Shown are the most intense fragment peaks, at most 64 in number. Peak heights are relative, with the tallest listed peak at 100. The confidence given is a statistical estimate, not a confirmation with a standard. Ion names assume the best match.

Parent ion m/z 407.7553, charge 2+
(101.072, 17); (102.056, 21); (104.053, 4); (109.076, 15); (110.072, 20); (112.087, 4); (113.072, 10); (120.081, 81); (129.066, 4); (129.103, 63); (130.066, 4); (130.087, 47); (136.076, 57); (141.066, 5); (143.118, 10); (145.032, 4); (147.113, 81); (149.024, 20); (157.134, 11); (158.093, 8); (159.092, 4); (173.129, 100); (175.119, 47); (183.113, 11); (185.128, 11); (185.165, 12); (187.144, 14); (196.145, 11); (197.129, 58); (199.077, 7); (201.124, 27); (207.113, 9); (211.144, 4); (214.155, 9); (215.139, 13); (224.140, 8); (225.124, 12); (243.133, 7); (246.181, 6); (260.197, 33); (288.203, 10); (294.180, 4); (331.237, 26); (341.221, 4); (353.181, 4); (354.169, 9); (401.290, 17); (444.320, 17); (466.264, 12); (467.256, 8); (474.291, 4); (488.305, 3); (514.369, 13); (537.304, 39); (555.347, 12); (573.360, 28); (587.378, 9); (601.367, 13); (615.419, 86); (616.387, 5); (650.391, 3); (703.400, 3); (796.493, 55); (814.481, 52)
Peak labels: y1 = 147.113; y2 = 260.197; y3 = 331.237; y4 = 444.320; y5 = 573.360; y1-18 = 129.103; y1-17 = 130.087; y5-18 = 555.347; b2-18 = 224.140; b2-17 = 225.124; b3-18 = 353.181; b3-17 = 354.169; b4-18 = 466.264; b4-17 = 467.256; b5-18 = 537.304; b6-18 = 650.391; a1 = 101.072; a2 = 214.155; E immonium = 102.056
Best match: QLELALK (0.99)
Molecular formula: C37H67N9O11
Calculated monoisotopic mass: 813.4960 Da
Share of listed intensity explained: 34%
Bond coverage: 5 of 6
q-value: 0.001
From protein: High mobility group protein, putative (Tb03.25B21.90, Q57XJ9)
Residues: 70-76
Species: Trypanosoma brucei
Neutral mass: 813.496 Da

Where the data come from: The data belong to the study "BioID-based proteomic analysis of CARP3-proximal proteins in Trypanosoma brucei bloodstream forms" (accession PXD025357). organism=Trypanosoma brucei. The protease used was trypsin. Data acquired on Q Exactive. Charge deconvolution was applied to those fragments whose charge was readable.